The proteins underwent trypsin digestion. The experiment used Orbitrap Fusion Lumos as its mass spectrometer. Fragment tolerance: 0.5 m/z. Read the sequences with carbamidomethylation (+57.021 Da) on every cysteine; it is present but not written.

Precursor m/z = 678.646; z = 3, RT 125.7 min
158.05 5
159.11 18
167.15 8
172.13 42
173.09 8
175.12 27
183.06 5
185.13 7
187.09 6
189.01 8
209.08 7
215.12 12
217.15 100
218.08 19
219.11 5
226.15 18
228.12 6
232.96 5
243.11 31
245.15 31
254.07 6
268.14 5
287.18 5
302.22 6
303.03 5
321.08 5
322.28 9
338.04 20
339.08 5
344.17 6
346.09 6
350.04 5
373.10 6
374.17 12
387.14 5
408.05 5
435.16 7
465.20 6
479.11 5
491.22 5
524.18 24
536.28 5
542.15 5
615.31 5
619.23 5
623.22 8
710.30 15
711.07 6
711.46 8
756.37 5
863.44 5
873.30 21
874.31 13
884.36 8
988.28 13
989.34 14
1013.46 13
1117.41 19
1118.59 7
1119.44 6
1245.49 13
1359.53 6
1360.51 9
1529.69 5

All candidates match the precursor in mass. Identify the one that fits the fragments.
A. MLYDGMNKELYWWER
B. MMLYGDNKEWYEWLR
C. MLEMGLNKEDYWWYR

Candidate C.

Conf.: 99%
Peak annotations: 158.05 (y1-NH3), 159.11 (W immonium), 175.12 (y1), 217.15 (a2), 245.15 (b2), 321.08 (y2-NH3), 338.04 (y2), 346.09 (a3), 374.17 (b3), 524.18 (y3), 623.22 (y8(2+)), 710.30 (y4), 873.30 (y5), 874.31 (y5 iso1), 988.28 (y6), 1117.41 (y7), 1118.59 (y7 iso1), 1245.49 (y8), 1359.53 (y9), 1529.69 (y11)